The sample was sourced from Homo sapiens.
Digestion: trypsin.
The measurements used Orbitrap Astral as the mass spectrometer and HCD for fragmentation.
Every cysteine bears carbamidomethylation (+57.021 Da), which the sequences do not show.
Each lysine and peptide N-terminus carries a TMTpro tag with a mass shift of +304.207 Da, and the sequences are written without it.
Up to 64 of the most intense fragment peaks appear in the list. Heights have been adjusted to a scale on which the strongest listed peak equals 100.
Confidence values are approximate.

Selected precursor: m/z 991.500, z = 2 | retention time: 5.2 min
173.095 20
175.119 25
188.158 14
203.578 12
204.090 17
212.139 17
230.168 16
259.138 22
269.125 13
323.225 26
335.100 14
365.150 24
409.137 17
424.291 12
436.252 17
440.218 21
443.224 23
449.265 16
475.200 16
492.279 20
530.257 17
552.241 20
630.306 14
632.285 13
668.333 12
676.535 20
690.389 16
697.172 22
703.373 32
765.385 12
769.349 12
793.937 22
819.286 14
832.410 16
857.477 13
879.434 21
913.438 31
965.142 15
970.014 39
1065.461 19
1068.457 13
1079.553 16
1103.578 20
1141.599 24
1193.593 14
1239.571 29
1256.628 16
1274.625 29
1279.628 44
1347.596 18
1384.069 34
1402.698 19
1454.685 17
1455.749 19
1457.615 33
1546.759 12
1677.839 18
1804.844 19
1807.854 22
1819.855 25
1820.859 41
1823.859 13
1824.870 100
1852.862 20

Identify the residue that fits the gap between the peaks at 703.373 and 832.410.
Observed difference: 129.037. Matching residue: glutamate (E). Residue mass: 129.043.

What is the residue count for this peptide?
Length: 16 residues.

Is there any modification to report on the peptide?
None.

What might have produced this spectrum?
MGSQGNLSAEVEQATR - 0.99

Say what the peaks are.
y1 (175.12) | y2-NH3 (259.14) | b1 (436.25) | y8-H2O²⁺ (443.22) | y6 (703.37) | b5 (765.39) | y7 (832.41) | b6 (879.43) | b8 (1079.55) | y10 (1103.58) | y12-H2O (1256.63) | y12 (1274.63) | b10 (1279.63) | y13 (1402.70) | y15 (1546.76) | b15 (1807.85)

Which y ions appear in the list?
y1, y6, y7, y10, y12, y13 and y15.